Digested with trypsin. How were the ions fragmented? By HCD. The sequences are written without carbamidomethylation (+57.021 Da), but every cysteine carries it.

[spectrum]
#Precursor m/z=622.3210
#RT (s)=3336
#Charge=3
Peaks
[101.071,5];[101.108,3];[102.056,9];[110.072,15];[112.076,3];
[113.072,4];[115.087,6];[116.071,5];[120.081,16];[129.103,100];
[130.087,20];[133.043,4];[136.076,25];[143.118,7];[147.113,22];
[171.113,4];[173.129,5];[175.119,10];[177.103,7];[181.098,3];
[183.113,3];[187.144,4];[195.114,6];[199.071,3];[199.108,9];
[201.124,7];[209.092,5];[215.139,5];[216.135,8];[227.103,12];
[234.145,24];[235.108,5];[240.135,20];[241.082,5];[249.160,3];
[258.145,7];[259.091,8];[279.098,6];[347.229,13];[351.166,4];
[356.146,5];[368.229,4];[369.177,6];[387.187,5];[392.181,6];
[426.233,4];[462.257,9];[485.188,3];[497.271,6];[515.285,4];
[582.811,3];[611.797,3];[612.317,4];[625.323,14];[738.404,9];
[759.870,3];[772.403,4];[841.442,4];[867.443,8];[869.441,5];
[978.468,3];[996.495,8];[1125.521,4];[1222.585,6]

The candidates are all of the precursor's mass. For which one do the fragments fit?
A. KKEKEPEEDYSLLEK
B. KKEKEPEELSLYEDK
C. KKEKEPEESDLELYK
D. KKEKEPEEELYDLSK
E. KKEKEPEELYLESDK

KKEKEPEEELYDLSK, candidate D.

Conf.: highly likely
Peak identities: {"147.113": "y1 +K", "234.145": "y2 +S", "347.229": "y3 +L", "462.257": "y4 +D", "625.323": "y5 +Y", "738.404": "y6 +L", "867.443": "y7 +E", "996.495": "y8 +E", "1222.585": "y10 +PE", "611.797": "y10++", "129.103": "b2++ +KK", "759.870": "b12++", "130.087": "y1-NH3", "216.135": "y2-H2O", "368.229": "b3-H2O", "249.160": "b4-NH3++", "426.233": "b7-H2O++", "612.317": "b10-NH3++", "101.108": "a1", "173.129": "int(LS-CO)", "183.113": "int(LS-H2O)", "199.108": "int(EP-CO)", "201.124": "int(LS)", "209.092": "int(EP-H2O)", "227.103": "int(EP)", "240.135": "int(KE-H2O)", "241.082": "int(EE-H2O)", "258.145": "int(KE)", "259.091": "int(EE)", "279.098": "int(YD)", "356.146": "int(EPE)", "369.177": "int(EKE-H2O)", "387.187": "int(EKE)", "392.181": "int(LYD)", "485.188": "int(EPEE)", "515.285": "int(KEKE)", "102.056": "imm(E)", "136.076": "imm(Y)"}